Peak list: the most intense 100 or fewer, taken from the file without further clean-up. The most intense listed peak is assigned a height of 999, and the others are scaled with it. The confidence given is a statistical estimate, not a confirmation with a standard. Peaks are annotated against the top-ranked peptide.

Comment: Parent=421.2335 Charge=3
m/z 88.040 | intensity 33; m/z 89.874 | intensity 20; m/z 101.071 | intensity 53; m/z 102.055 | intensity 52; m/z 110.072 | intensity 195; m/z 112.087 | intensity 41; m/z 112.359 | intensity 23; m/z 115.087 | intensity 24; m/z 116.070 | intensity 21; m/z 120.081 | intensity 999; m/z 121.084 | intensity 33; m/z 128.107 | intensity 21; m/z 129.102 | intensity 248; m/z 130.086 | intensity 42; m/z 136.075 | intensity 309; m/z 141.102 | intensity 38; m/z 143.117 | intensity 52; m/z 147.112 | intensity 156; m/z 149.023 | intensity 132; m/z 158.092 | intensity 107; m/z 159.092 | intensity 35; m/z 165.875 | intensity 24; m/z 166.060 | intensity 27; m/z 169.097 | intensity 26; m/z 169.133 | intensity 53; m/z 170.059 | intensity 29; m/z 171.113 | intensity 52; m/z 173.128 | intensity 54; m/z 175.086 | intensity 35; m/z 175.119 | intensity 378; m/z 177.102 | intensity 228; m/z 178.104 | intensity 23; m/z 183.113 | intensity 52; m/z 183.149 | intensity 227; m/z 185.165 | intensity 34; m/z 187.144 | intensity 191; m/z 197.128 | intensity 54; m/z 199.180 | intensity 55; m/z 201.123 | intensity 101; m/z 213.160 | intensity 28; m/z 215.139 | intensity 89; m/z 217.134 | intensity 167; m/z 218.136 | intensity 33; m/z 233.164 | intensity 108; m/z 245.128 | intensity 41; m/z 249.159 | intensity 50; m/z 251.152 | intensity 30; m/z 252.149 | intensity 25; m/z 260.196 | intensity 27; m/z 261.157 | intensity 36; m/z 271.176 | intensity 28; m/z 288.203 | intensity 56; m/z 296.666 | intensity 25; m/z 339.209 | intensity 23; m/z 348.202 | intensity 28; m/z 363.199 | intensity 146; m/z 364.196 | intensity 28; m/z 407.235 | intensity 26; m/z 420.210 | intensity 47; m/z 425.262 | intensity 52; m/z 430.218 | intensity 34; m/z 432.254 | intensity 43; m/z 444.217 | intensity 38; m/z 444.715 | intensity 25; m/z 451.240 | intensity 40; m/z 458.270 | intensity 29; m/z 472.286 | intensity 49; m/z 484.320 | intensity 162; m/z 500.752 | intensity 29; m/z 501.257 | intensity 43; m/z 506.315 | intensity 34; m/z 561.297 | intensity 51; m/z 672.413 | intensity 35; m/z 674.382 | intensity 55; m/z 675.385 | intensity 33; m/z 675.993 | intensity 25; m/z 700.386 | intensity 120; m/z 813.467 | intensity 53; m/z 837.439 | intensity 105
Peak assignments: 175.119 y1; 288.203 y2; 425.262 y3; 700.386 y5; 813.467 y6; 407.235 y6++; 837.439 b7; 158.092 y1-NH3; 271.176 y2-NH3; 177.102 a2; 101.071 imm. Q; 110.072 imm. H; 112.087 imm. R-NH3; 120.081 imm. F; 121.084 imm. F iso1; 178.104 a2 iso1
First choice: GFPFLFQHIR (95%)
PTMs: none
Monoisotopic mass: 1260.6768 Da
Error: +1.5 ppm
Bonds covered: 5 of 9
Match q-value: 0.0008
From protein: Ubiquitin carboxyl-terminal hydrolase 34 (USP34, Q70CQ2)
Protein positions: 2549-2558
Protein's organism: Homo sapiens

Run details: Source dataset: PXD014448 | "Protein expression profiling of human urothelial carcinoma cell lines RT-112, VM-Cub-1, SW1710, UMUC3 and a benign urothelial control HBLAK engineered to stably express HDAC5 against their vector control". Sample organism: Homo sapiens. The sample: strain: SW1710; material: cultured cells; genotype: HDAC5 overexpression (lentiviral); health: urothelial carcinoma; medium: DMEM GlutaMAX with 10% fetal calf serum. Proteolytic enzyme: trypsin. Which instrument and fragmentation? Q Exactive and HCD.